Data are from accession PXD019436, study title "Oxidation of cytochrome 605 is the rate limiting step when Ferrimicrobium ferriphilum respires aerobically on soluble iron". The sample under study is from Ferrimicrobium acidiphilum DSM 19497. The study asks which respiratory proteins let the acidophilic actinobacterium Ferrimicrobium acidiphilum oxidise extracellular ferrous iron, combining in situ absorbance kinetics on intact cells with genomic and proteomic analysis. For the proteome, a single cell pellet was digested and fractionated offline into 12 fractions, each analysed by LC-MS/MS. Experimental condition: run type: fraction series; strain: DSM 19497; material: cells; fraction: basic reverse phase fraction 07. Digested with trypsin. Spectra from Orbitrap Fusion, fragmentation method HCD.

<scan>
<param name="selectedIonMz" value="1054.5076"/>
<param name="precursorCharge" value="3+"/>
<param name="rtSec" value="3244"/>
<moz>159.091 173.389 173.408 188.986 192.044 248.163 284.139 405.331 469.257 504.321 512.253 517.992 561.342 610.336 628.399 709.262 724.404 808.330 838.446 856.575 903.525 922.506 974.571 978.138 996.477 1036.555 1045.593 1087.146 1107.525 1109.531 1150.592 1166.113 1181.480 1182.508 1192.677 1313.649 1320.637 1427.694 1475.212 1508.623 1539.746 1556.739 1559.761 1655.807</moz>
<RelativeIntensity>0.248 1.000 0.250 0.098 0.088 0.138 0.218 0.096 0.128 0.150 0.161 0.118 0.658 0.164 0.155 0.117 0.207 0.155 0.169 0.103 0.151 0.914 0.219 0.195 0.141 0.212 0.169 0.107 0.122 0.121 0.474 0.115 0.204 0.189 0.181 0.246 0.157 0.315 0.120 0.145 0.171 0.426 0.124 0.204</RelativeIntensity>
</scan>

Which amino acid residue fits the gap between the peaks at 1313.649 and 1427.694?
The match is asparagine (N): gap 114.045, residue mass 114.043.

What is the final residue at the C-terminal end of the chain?
Lysine, written K.

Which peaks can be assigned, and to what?
504.321 [y4] | 561.342 [y5] | 724.404 [y6] | 922.506 [y8] | 1036.555 [y9] | 1150.592 [y10] | 1313.649 [y11] | 1427.694 [y12] | 1556.739 [y13] | 1655.807 [y14] | 610.336 [b5] | 838.446 [b7] | 1320.637 [b11] | 284.139 [internal PW] | 512.253 [internal PWID] | 159.091 [immonium W]

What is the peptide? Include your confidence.
#1 VNPWIDLGFDYWVENYNNPTYGPLFK	0.99

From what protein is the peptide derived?
Periplasmic oligopeptide-binding protein (oppA, A0A0D8FXN5), residues 342 to 367.

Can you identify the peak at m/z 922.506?
m/z 922.506 corresponds to y8, i.e. the last 8 residues (PTYGPLFK), charge 1+.

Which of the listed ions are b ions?
b5, b7 and b11.